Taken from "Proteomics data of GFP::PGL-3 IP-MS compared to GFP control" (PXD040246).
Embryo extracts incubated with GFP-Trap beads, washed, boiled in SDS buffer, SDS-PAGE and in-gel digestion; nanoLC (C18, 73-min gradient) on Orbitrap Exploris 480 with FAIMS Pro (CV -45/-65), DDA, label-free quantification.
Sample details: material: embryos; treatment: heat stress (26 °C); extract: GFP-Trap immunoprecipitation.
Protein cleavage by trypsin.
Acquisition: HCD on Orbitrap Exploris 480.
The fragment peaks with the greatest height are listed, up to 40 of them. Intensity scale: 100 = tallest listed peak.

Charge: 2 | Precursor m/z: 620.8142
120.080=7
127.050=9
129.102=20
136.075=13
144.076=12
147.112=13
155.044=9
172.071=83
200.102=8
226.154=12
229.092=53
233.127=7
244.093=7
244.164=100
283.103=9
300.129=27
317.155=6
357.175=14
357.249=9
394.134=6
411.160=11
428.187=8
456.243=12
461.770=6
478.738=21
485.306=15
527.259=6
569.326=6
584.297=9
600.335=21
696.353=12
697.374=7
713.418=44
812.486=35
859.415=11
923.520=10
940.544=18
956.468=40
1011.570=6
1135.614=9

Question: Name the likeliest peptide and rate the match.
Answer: GNIPYYEVSAK, very strong, 99%

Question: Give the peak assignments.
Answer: 172.071 (b_2); 956.468 (y_8); 478.738 (y_8^2+); 129.102 (y_1-18); 147.112 (y_1); 136.075 (imm(Y)); 696.353 (y_6); 144.076 (a_2); 859.415 (y_7); 155.044 (b_2-17); 527.259 (b_5-18)